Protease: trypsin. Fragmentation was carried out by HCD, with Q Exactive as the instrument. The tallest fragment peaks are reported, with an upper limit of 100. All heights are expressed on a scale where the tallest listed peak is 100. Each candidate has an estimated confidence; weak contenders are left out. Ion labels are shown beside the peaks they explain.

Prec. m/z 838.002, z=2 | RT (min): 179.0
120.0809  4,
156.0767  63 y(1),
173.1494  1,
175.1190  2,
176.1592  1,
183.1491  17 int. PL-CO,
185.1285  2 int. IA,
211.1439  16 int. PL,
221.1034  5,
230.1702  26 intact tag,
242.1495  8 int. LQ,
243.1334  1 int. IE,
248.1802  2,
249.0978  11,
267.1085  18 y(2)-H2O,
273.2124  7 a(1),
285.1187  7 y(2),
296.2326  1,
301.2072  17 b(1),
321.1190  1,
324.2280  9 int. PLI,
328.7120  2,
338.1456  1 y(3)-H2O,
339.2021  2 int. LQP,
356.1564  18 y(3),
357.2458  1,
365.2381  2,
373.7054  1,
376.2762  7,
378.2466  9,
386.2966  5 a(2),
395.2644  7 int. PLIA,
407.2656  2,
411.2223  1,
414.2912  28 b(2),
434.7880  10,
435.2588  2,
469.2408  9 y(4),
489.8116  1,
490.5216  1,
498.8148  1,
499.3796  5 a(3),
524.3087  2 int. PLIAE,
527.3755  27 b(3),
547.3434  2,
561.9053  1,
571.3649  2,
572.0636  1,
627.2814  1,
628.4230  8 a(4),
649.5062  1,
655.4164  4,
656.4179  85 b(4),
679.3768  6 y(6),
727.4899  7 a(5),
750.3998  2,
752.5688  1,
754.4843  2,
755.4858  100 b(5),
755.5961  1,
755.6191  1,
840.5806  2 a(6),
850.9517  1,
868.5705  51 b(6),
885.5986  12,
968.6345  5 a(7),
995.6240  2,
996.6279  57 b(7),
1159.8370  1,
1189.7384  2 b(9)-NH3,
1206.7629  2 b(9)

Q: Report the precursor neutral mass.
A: In daltons, 1673.989, from (m/z − 1.00728) × 2.

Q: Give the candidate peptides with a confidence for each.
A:
1) [TMT6plex]-ALIEVLQPLIAEH - 99%

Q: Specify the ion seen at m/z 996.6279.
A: You are looking at b(7) at m/z 996.6279, which corresponds to the first 7 residues (ALIEVLQ), charge 1+.

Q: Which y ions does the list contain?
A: y1, y2, y3, y4 and y6.

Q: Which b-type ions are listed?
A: b1, b2, b3, b4, b5, b6, b7 and b9.

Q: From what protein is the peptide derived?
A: Tryptophan--tRNA ligase, cytoplasmic (WARS1, P23381), residues 433 to 445.